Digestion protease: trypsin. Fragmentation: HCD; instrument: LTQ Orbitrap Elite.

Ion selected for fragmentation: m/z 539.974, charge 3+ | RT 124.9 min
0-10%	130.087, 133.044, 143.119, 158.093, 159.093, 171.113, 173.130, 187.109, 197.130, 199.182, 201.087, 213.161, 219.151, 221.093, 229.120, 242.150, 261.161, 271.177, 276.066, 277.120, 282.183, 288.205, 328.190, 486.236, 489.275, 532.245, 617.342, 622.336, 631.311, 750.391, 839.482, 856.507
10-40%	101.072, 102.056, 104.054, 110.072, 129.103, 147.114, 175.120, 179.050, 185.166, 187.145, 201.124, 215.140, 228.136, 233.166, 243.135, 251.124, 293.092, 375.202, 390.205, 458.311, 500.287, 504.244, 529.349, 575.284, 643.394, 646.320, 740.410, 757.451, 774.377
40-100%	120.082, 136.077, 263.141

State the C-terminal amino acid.
That is arginine (R).

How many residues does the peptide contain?
A total of 15 residues.

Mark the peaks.
y(1) 175.120 | y(2) 288.205 | y(4) 458.311 | y(5) 529.349 | y(6) 643.394 | y(8) 856.507 | b(2) 221.093 | y(1)-NH3 158.093 | y(2)-NH3 271.177 | y(7)-NH3 740.410 | y(8)-NH3 839.482 | b(5)-H2O 532.245 | b(6)-H2O 631.311 | AGI internal 242.150 | IDV internal 328.190 | Imm-Y 136.077

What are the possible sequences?
- YGTIDVLVNNAGILR - confident
Apparently also in the isolation window: IEFVQMVQAAEAER/3 at m/z 540.94, with b(2) 243.135 | y(3) 375.202 | b(3) 390.205 | b(4) 489.275 | y(4) 504.244 | y(5) 575.284 | y(6) 646.320 | y(7) 774.377